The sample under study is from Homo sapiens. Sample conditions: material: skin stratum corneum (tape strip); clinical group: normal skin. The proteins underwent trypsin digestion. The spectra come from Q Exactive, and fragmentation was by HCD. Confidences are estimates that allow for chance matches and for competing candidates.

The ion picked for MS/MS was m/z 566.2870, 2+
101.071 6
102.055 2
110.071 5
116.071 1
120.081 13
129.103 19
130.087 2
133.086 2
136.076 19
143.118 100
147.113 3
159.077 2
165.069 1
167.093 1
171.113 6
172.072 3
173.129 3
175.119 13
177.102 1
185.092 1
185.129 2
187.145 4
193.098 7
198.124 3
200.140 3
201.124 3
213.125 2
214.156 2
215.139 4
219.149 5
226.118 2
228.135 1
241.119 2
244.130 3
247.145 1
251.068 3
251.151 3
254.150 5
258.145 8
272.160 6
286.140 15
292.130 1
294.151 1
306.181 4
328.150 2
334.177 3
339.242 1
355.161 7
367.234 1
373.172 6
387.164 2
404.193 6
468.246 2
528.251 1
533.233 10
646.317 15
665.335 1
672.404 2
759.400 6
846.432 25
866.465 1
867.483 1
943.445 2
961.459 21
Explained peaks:
- imm. E, 102.06
- a1, 143.12
- b1, 171.11
- internal-SL-CO, 173.13
- y1, 175.12
- internal-SL, 201.12
- a2, 258.15
- b2, 286.14
- b3-H2O, 355.16
- b3, 373.17
- y3-NH3, 387.16
- y3, 404.19
- b4-H2O, 468.25
- y4, 533.23
- y5, 646.32
- y6, 759.40
- y7, 846.43
- y8-H2O, 943.45
- y8, 961.46
Best candidate: (cam)-IDSLLENDR
Confidence: 80%
Other contenders: none of these [20%]